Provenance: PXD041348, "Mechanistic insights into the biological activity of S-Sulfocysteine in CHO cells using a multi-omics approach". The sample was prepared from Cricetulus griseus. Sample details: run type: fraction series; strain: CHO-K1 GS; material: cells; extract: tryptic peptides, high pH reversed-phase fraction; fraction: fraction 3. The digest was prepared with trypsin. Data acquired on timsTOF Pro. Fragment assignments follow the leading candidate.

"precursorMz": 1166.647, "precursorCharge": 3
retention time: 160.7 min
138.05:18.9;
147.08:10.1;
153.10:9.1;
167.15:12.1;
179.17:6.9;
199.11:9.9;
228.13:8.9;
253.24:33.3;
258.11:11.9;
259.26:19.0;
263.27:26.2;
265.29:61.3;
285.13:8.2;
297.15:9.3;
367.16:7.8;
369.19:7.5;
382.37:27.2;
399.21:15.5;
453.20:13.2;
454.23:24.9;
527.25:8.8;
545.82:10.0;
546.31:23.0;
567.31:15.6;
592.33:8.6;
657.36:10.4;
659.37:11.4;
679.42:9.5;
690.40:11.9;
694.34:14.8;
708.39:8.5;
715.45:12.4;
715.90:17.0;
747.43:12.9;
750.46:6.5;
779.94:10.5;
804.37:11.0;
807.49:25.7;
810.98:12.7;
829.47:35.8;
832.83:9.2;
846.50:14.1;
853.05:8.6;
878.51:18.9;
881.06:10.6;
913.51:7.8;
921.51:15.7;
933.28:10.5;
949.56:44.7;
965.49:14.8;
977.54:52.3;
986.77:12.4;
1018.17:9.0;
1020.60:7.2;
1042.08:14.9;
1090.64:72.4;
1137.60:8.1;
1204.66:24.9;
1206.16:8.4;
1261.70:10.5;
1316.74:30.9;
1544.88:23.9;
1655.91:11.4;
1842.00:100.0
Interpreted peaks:
679.42  y3+ +DLK[+304.2071]
750.46  y4+ +A
807.49  y5+ +G
878.51  y6+ +A
949.56  y7+ +A
1020.60  y8+ +A
779.94  y13++
1842.00  y16+ +PEG
921.51  y16++
1042.08  y18++ +QL
1204.66  y21++ +PEV
690.40  b4+
747.43  b5+ +G
846.50  b6+ +V
977.54  b7+ +M
1090.64  b8+ +L
1316.74  b10+ +PE
829.47  b6-NH3+
228.13  internal QV
454.23  internal PEVQ
567.31  internal PEVQL
Likeliest peptide: [+304.2071]-TGQVGVMLPEVQLPEGELPAQAAAGADLK[+304.2071] - 0.99
Share of listed intensity explained: 48%
Bond coverage: 15 of 28
From protein: Protein AHNAK2 isoform X2 (Ahnak2, A0A9J7FZR3)
Neutral mass: 3496.919 Da